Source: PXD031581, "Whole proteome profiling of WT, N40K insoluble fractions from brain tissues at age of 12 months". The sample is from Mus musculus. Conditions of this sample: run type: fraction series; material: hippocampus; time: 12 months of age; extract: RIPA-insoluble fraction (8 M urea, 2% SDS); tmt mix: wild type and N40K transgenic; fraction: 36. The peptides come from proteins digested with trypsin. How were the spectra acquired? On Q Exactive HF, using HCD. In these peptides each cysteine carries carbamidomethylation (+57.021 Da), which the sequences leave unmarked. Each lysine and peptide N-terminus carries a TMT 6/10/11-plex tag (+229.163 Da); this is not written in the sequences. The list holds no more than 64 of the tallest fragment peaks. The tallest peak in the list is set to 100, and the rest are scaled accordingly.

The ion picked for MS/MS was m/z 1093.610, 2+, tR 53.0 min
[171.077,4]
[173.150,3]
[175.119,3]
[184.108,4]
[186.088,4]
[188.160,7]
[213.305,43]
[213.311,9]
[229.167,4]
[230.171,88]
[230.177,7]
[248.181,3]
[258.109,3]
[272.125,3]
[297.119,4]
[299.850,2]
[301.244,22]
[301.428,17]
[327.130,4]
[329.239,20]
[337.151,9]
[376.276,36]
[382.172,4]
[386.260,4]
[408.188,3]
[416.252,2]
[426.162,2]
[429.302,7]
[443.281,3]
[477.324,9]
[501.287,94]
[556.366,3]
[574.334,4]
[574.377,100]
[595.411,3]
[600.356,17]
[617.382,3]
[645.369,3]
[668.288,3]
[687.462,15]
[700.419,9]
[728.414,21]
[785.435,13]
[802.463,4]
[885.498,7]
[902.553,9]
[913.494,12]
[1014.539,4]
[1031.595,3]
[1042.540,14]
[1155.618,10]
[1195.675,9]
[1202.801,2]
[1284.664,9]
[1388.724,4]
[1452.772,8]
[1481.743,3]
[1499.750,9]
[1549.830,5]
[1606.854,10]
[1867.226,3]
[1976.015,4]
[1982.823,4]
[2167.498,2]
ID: VGDVQGQELESQLPTK
How sure: 0.99
Competing matches: n/a
Elemental formula: C89[13C]8H162N22[15N]2O32
Calculated monoisotopic mass: 2185.1996 Da
Backbone bonds with an ion: 14 of 15
Source protein: Deubiquitinating protein VCPIP1 (Vcpip1, Q8CDG3)
Protein positions: 675-690
Fragment assignments: 574.377 (y3+) | 501.287 (b3+) | 230.171 (whole tag) | 376.276 (y1+) | 301.244 (a1+) | 728.414 (b5+) | 329.239 (b1+) | 600.356 (b4+) | 687.462 (y4+) | 1042.540 (b8+) | 785.435 (b6+) | 913.494 (b7+) | 1155.618 (b9+) | 1284.664 (b10+) | 902.553 (y6+) | 1499.750 (b12+) | 700.419 (a5+) | 477.324 (y2+) | 885.498 (a7+) | 386.260 (b2+) | 1014.539 (a8+) | 186.088 (int(QG)) | 556.366 (y3-H2O+) | 1481.743 (b12-H2O+) | 258.109 (int(QE)) | 1031.595 (y7+) | 272.125 (int(GDV))